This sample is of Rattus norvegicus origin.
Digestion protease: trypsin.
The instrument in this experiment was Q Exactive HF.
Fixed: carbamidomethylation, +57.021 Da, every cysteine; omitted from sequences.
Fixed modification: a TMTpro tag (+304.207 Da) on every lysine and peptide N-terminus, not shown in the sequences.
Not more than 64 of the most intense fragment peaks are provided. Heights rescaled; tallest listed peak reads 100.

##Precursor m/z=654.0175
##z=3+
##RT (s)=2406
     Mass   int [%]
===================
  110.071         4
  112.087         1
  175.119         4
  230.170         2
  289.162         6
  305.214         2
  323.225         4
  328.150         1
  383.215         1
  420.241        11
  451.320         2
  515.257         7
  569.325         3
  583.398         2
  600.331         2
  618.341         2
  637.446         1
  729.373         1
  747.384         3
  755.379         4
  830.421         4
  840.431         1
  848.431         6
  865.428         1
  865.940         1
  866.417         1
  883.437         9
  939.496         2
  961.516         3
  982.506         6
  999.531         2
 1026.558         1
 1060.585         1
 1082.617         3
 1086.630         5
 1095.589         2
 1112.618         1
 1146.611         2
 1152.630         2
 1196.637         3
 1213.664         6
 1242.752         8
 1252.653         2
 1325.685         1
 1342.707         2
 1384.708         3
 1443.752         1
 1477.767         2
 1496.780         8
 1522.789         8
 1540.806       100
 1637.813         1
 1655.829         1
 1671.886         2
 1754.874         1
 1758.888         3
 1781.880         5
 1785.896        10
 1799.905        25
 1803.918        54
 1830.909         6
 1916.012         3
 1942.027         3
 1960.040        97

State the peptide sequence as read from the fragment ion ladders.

The precursor m/z of 654.0175 at charge 3+ translates to a neutral mass of 1959.031 Da.

y-ion series, C-terminus onward, starting at 19.018 (water plus a proton):
y1 175.119: +156.101 = R
y 289.162: +114.043 = perhaps N, or G + G
y 515.257: +226.095 = a gap (could be E + P, in either order)
y 999.531: +484.274 = a gap that this step does not resolve
y 1112.618: +113.087 = L/I
y 1213.664: +101.046 = T
y 1342.707: +129.043 = E
y 1443.752: +101.045 = T
y 1540.806: +97.054 = P
From the last y ion up to MH+: 419.23 = D with the terminal +304.21

Stepping through the b ions from the N-terminus, beginning from a proton (1.007):
b1 420.241: +419.234 = D with the terminal +304.21
b3 618.341: +198.100 = a gap (could be P + T, in either order)
b4 747.384: +129.043 = E
b5 848.431: +101.047 = T
b6 961.516: +113.085 = L/I
b7 1060.585: +99.069 = V
b 1671.886: +611.301 = a gap that this step does not resolve
Delta (MH+ - H2O - last b): 270.14 = a gap (could be N + R, in either order)

From b 1060.585, y 515.257 and the neutral mass: 385.20 = a gap that this step does not resolve

What the steps support is DPTETLV<385.20><226.095><114.043>R; they leave the rest open. L is written for L/I.

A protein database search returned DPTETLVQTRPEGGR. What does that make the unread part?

- QTR: calculated 385.207, observed 385.20
- PE: calculated 226.095, observed 226.095
- GG: calculated 114.043, observed 114.043
Total: 1959.035 Da calculated, 1959.031 Da from the precursor.

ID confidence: high
Ions assigned:
* 112.087 = imm R-NH3
* 175.119 = y1
* 289.162 = y3
* 305.214 = whole tag
* 328.150 = internal PTE
* 420.241 = b1
* 515.257 = y5
* 600.331 = b3-H2O
* 618.341 = b3
* 729.373 = b4-H2O
* 747.384 = b4
* 755.379 = y7-NH3
* 830.421 = b5-H2O
* 848.431 = b5
* 883.437 = y8-NH3
* 961.516 = b6
* 982.506 = y9-NH3
* 999.531 = y9
* 1060.585 = b7
* 1095.589 = y10-NH3
* 1112.618 = y10
* 1196.637 = y11-NH3
* 1213.664 = y11
* 1325.685 = y12-NH3
* 1342.707 = y12
* 1443.752 = y13
* 1522.789 = y14-H2O
* 1540.806 = y14
* 1671.886 = b12
* 1960.040 = p